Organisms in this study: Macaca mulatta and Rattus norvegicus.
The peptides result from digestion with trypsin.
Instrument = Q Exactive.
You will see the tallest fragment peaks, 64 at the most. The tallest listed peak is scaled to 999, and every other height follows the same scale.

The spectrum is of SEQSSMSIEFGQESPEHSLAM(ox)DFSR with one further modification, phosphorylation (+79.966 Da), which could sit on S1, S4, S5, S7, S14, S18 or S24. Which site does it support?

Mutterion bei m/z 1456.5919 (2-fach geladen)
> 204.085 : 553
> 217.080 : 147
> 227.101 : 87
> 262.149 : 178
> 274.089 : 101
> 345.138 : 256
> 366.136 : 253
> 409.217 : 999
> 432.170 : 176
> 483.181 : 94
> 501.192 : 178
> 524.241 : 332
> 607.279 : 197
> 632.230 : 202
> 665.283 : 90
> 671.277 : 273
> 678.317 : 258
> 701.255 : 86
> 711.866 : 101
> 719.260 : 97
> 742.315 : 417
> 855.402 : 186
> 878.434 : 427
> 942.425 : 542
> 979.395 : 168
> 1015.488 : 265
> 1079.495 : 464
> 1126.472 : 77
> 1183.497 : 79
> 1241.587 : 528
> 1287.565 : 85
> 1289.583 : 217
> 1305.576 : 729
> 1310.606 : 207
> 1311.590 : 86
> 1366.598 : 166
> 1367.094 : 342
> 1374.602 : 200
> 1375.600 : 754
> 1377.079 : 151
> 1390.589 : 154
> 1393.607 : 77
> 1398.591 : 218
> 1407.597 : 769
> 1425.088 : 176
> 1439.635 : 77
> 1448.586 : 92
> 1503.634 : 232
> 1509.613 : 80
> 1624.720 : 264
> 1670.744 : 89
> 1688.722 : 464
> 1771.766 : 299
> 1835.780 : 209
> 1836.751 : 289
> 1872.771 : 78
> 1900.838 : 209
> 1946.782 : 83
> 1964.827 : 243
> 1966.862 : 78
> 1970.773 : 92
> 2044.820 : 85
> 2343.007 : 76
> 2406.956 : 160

The assignment to S14 agrees with y_8 at 942.425, y_9 at 1079.495 and y_11 at 1305.576, while the assignment to S18 does not. Ion evidence (b_9 at 979.395, b_10 at 1126.472 and b_11 at 1183.497) fits S14, not S7. For b_9 at 979.395, b_10 at 1126.472 and b_11 at 1183.497, S14 gives a match and placement on S5 gives none. The modification is located at S14, i.e. SEQSSMSIEFGQES(ph)PEHSLAM(ox)DFSR.

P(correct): 0.99
Marked peaks: 409.217 (y_3) | 1407.597 (parent-H3PO4(2+)) | 1305.576 (y_11) | 942.425 (y_8) | 1241.587 (y_11-CH4SO) | 1079.495 (y_9) | 1688.722 (y_15-H3PO4) | 878.434 (y_8-CH4SO) | 742.315 (y_6) | 524.241 (y_4) | 671.277 (y_5) | 1015.488 (y_9-CH4SO) | 678.317 (y_6-CH4SO) | 345.138 (b_3) | 1964.827 (y_17-H3PO4) | 1503.634 (y_13-H3PO4) | 1835.780 (y_16-H3PO4) | 632.230 (b_6-H2O) | 1374.602 (y_12-H3PO4) | 607.279 (y_5-CH4SO) | 855.402 (y_7) | 501.192 (b_5-H2O) | 262.149 (y_2) | 432.170 (b_4) | 979.395 (b_9) | 217.080 (b_2) | 719.260 (b_7-H2O) | 1970.773 (b_17) | 227.101 (PE internal) | 2044.820 (y_17-H2O) | 1287.565 (y_11-H2O) | 1509.613 (b_14-H3PO4) | 1183.497 (b_11) | 1872.771 (b_17-H3PO4) | 1126.472 (b_10)